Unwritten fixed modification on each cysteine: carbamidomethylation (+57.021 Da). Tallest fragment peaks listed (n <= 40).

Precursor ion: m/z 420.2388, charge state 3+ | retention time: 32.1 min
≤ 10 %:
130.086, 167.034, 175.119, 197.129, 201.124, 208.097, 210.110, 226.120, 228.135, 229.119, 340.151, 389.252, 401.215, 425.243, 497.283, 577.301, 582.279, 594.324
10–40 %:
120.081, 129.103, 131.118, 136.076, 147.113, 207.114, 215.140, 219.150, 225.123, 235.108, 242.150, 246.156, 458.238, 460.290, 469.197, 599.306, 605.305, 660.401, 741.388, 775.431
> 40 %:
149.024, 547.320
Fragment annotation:
147.113 y1 +K
389.252 y3 +NK
460.290 y4 +A
547.320 y5 +S
660.401 y6 +L
775.431 y7 +D
242.150 b2 +LQ
599.306 b5 +ELD
129.103 y1-18
130.086 y1-17
225.123 b2-17
582.279 b5-17
401.215 internal SANK
Candidates, best first: {"LQELDLSANKK": "99%"}
PTMs: none
Formula: C54H95N15O19
Monoisotopic mass: 1257.6929 Da
Precursor mass error: +1.4 ppm
Share of listed intensity explained: 38%
Protein: Leucine-rich repeat-containing protein 31 (LRRC31, Q6UY01)
Taxon: Homo sapiens
Precursor neutral mass: 1257.695 Da
Order taken from the database: L1-Q2, E3-L4, N9-K10

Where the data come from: Organism of origin: Homo sapiens. The technique used to fragment the peptides was HCD.